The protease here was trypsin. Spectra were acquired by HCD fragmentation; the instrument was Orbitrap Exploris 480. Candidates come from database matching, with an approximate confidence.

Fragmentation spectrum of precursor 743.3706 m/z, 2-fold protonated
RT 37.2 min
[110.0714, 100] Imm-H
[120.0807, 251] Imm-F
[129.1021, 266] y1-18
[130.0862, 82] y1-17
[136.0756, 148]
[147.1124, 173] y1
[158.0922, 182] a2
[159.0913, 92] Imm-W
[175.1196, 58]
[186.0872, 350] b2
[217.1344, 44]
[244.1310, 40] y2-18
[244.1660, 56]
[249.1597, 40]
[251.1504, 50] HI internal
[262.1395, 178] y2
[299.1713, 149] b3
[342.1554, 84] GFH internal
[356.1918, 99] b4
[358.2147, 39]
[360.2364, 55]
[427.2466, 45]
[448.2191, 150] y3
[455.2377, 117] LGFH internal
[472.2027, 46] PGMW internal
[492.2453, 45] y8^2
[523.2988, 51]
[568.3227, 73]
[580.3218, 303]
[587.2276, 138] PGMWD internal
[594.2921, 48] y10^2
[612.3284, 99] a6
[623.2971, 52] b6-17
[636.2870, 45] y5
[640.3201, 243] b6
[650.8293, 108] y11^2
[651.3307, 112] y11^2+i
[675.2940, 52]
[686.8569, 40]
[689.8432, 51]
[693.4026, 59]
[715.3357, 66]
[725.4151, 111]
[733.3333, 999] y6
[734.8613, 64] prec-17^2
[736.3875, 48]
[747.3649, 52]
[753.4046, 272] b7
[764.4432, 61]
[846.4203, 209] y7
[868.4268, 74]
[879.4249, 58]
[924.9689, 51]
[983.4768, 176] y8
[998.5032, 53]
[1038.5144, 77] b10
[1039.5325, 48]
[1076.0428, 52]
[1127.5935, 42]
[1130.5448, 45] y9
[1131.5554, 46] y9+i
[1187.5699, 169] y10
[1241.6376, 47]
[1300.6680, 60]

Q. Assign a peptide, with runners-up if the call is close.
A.
1. NALGFHIPGMWDK: very strong, 99%

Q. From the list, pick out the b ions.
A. b2, b3, b4, b6, b7 and b10.

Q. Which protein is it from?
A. RNA methyltransferase, TrmA family (Celly_0231, F0RH28, Cellulophaga lytica), residues 159 to 171.